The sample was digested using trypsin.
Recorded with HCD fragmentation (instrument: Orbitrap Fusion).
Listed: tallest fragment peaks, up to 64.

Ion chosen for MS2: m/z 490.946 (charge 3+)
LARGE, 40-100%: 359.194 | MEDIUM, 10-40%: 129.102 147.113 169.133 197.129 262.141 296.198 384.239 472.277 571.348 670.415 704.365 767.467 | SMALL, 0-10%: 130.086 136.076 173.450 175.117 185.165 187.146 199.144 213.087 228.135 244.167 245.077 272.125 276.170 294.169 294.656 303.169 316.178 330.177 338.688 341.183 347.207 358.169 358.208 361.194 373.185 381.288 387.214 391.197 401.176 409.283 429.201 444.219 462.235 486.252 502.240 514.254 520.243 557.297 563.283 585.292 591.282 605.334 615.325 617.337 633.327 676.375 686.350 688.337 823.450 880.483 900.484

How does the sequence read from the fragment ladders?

Precursor neutral mass is 1469.816 Da (m/z 490.946, charge state 3+).

y series, read from the C-terminus, beginning at water plus a proton (19.018):
y1 147.113: +128.095 = K
y2 262.141: +115.028 = possibly D
y3 359.194: +97.053 = P
y4 472.277: +113.083 = L/I
y5 571.348: +99.071 = V
y6 670.415: +99.067 = V
y7 767.467: +97.052 = P
Intact peptide (MH+) less the final y ion: 703.36 = an unassigned stretch

b series, read from the N-terminus, beginning at a proton (1.007):
b2 276.170: +275.163 = possibly F + K
b3 391.197: +115.027 = D
b4 520.243: +129.046 = E
b5 633.327: +113.084 = L/I
b6 704.365: +71.038 = A
b8 900.484: +196.119 = possibly P + V

Reading, N- to C-terminus: [275.163]DELAPVVLP[115.028]K (unresolved stretches are given as masses). Read L as L or I.

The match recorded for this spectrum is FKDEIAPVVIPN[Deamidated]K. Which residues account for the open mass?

275.163 Da is FK, whose residues add up to 275.163.
115.028 Da is N[Deamidated], whose residues add up to 115.027.
The whole peptide comes to 1469.813 Da, against 1469.816 measured.

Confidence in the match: confident
Interpreted peaks:
147.113 y1
262.141 y2
359.194 y3
472.277 y4
571.348 y5
670.415 y6
767.467 y7
384.239 y7^2+
276.170 b2
391.197 b3
520.243 b4
633.327 b5
704.365 b6
900.484 b8
129.102 y1-H2O
130.086 y1-NH3
341.183 y3-H2O
373.185 b3-H2O
686.350 b6-H2O
605.334 a5
169.133 internal PV-CO
197.129 internal PV
199.144 internal VV
213.087 internal PN[Deamidated]
245.077 internal DE
296.198 internal PVV
409.283 internal PVVI
429.201 internal DEIA